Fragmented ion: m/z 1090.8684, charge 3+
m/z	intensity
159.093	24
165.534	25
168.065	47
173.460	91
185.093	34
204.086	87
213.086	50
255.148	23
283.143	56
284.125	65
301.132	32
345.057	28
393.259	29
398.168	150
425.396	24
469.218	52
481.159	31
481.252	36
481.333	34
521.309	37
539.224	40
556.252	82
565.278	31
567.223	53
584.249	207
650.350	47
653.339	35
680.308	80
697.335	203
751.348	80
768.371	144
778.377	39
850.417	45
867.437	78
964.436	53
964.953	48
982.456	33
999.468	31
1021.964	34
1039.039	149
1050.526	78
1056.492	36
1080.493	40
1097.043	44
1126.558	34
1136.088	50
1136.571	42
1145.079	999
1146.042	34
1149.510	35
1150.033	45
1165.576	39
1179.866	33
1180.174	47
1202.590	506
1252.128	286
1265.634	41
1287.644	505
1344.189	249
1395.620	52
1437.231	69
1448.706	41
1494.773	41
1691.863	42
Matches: {"DPANWLAVDPDSGQITAAGILDREDEQFVK": "99%"}
Elemental formula: C143H220N38O50; Mass error: -0.2 ppm; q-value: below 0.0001; Protein: Cadherin-3 (Cdh3, P10287); Location: 473-502; Species: Mus musculus; Order taken from the database: D1-P2, P10-D11, S12-I15, T16-D22, R23-D25, F28-K30
Annotation: imm(W) (159.093), a(2) (185.093), b(2) (213.086), internal PAN (283.143), b(3) (284.125), internal NW (301.132), y(3) (393.259), b(4) (398.168), internal PANW (469.218), y(4) (521.309), a(5) (556.252), b(5)-17 (567.223), b(5) (584.249), y(5) (650.350), internal PANWLA (653.339), b(6)-17 (680.308), b(6) (697.335), b(7)-17 (751.348), b(7) (768.371), b(8)-17 (850.417), b(8) (867.437), b(9) (982.456), y(19)^2 (1039.039), y(8) (1050.526), y(21)-18^2 (1136.088), y(21)-17^2 (1136.571), y(21)^2 (1145.079), y(22)^2 (1202.590), y(23)^2 (1252.128), y(24)^2 (1287.644), y(25)^2 (1344.189), y(26)^2 (1437.231), y(15) (1691.863)

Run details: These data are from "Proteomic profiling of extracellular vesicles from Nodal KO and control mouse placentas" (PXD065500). The sample was prepared from Mus musculus. Recorded for this sample: material: placental extracellular vesicles; time: embryonic day 10.5; extract: size exclusion chromatography EVs, gel band. Digestion: trypsin. The mass spectrometer was Orbitrap Fusion.